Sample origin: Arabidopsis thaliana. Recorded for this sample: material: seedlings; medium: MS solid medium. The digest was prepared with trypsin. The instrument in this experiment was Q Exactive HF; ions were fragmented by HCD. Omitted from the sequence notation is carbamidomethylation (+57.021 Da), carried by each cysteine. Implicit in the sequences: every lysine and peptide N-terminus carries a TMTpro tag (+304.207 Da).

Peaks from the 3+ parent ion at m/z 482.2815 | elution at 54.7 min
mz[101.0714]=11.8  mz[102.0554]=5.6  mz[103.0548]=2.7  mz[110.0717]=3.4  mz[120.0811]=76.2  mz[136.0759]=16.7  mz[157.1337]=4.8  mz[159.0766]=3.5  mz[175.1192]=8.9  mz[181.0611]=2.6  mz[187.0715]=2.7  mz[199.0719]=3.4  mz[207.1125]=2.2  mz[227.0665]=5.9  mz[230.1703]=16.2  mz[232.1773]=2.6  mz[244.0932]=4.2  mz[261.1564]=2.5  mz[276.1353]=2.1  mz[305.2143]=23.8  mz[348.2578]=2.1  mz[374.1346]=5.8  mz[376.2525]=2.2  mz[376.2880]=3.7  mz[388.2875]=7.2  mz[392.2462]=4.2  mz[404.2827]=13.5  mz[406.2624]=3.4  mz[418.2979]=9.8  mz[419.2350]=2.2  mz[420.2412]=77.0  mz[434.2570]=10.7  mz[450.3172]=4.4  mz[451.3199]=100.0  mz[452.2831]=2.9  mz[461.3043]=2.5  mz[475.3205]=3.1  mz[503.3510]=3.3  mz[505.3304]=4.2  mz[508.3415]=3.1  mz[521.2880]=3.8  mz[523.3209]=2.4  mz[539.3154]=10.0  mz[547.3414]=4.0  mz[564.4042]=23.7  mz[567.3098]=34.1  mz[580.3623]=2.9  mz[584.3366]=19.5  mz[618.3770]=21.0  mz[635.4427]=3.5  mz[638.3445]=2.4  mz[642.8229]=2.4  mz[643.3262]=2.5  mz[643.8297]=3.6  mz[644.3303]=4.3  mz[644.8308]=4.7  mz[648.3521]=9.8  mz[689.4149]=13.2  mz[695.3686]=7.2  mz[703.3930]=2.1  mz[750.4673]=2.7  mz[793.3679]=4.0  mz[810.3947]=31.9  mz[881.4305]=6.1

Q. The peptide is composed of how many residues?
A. The peptide is 7 residues long.

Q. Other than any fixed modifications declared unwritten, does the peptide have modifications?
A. Modifications to report: none.

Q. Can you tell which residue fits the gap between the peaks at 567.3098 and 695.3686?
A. The gap equals 128.0588 and corresponds to glutamine (Q), which has a residue mass of 128.0586.

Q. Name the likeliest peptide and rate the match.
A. DFQDAIK
How sure: confident

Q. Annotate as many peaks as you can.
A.
* 101.07 = Imm-Q
* 120.08 = Imm-F
* 159.08 = internal DA-CO
* 187.07 = internal DA
* 244.09 = internal QD
* 276.14 = internal FQ
* 305.21 = tag ion
* 392.25 = a1
* 420.24 = b1
* 451.32 = y1
* 539.32 = a2
* 564.40 = y2
* 567.31 = b2
* 635.44 = y3
* 695.37 = b3
* 750.47 = y4
* 793.37 = b4-NH3
* 810.39 = b4
* 881.43 = b5

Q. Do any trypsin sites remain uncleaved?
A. Count: 0.

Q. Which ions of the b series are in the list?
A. b1, b2, b3, b4 and b5.

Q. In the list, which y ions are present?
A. y1, y2, y3 and y4.